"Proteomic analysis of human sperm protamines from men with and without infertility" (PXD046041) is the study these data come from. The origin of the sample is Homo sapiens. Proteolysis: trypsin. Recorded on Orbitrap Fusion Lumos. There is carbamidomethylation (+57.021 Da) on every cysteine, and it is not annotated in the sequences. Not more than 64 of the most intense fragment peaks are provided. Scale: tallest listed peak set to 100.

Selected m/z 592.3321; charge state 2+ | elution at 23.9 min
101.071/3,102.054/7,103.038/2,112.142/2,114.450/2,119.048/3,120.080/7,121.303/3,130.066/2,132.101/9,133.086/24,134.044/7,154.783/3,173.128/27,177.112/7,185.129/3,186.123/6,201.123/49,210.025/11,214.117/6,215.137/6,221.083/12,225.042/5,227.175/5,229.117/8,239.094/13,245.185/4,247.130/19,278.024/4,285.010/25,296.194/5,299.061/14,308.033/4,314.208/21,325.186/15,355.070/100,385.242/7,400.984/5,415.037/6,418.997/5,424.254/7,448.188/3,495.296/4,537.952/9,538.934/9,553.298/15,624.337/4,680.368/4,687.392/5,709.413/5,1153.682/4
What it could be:
#1 SLLAPLNVELD: 99%
Calculated mass: 1182.6496 Da
Mass error: +0.0 ppm
Backbone bonds with an ion: 6 of 10
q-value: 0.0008
Neutral mass: 1182.650 Da
Peptide ends: one end was not made by the enzyme
Residues whose order the peaks leave open: S1-L2, P5-N7, V8-E9
Fragment assignments: 102.054: E immonium; 134.044: y1+; 173.128: a2+; 201.123: b2+; 229.117: y2-H2O+; 247.130: y2+; 296.194: b3-H2O+; 314.208: b3+; 325.186: PLN internal; 385.242: b4+; 424.254: PLNV internal; 553.298: PLNVE internal; 709.413: b7+